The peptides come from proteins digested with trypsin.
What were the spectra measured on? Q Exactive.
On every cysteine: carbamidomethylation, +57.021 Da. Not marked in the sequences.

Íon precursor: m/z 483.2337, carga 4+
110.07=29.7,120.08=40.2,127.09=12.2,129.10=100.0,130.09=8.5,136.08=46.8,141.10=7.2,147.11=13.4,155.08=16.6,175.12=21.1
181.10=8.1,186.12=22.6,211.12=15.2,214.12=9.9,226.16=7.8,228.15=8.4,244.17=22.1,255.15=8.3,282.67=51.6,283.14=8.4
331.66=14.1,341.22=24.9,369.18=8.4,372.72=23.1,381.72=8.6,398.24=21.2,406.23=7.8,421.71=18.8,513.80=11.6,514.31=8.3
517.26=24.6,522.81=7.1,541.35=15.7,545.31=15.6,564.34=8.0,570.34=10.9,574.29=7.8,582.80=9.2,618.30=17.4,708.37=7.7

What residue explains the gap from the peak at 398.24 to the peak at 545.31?
The spacing of 147.07 matches phenylalanine (F), whose residue mass is 147.07.

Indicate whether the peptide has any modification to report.
Yes - phosphorylation on T5 and phosphorylation on T7.

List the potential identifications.
ARPRT(ph)PT(ph)PGKYFGPPK
Confidence: probable

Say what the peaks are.
147.11 is y1, 244.17 is y2, 341.22 is y3, 398.24 is y4, 545.31 is y5, 708.37 is y6, 228.15 is b2, 331.66 is b5²⁺, 129.10 is y1-H2O, 130.09 is y1-NH3, 226.16 is y2-H2O, 211.12 is b2-NH3, 564.34 is b5-H3PO4, 282.67 is b5-H3PO4²⁺, 421.71 is b7-H3PO4²⁺, 127.09 is int(PG-CO), 155.08 is int(PG), 186.12 is int(GK), 120.08 is Imm-F, 136.08 is Imm-Y

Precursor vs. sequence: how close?
Taking 483.2339 as the calculated m/z, the error equals -0.3 ppm.